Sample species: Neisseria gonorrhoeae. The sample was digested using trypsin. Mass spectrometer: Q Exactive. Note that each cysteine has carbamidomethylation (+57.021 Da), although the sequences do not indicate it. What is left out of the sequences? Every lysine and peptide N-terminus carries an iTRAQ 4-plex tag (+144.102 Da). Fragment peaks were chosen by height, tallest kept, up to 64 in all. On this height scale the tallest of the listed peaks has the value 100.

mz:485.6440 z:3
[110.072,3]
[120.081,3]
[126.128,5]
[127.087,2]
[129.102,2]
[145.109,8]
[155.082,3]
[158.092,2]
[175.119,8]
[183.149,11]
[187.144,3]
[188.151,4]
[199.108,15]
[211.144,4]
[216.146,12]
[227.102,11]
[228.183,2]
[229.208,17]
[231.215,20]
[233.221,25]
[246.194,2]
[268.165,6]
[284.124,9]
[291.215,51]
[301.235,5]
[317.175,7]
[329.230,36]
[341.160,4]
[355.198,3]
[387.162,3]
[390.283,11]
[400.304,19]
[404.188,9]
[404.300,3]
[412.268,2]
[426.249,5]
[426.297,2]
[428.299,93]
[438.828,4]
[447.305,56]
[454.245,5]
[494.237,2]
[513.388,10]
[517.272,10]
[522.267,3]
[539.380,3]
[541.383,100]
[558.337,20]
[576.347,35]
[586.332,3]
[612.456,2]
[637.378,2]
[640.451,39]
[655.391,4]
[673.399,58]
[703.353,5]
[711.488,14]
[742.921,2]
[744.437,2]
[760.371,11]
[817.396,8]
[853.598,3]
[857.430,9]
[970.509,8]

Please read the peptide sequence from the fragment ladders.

For the precursor at m/z 485.6440 in charge state 3+, the neutral mass is 1453.910 Da.

Take water plus a proton (19.018) as the start and read the y series from the C-terminus:
y1 291.215: +272.197 = K(+144.10)
y2 390.283: +99.068 = V
y3 447.305: +57.022 = G
y4 576.347: +129.042 = E
y5 673.399: +97.052 = P
y6 744.437: +71.038 = A
Subtracting the last y ion from MH+: 710.48 = a stretch of undetermined residues

b ladder, starting at 1.007 for a proton, read from the N-terminus:
b1 216.146: +215.139 = A with the terminal +144.10
b2 329.230: +113.084 = L/I
b3 428.299: +99.069 = V
b4 541.383: +113.084 = L/I
b5 640.451: +99.068 = V
b6 711.488: +71.037 = A

ALVLVAAPEGVK, calculated mass 1453.911 Da, is the peptide that was matched. Telling L from I takes more than these masses.

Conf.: 0.99
Fragment assignments: b4 at 541.383, b3 at 428.299, y5 at 673.399, y3 at 447.305, y1 at 291.215, b5 at 640.451, b2 at 329.230, y4 at 576.347, y4-H2O at 558.337, a3 at 400.304, int(PE-CO) at 199.108, b6 at 711.488, b1 at 216.146, int(PE) at 227.102, y2 at 390.283, a4 at 513.388, int(PEG) at 284.124, tag ion at 145.109, a2 at 301.235, a1 at 188.151, y5-H2O at 655.391, a5 at 612.456, y6 at 744.437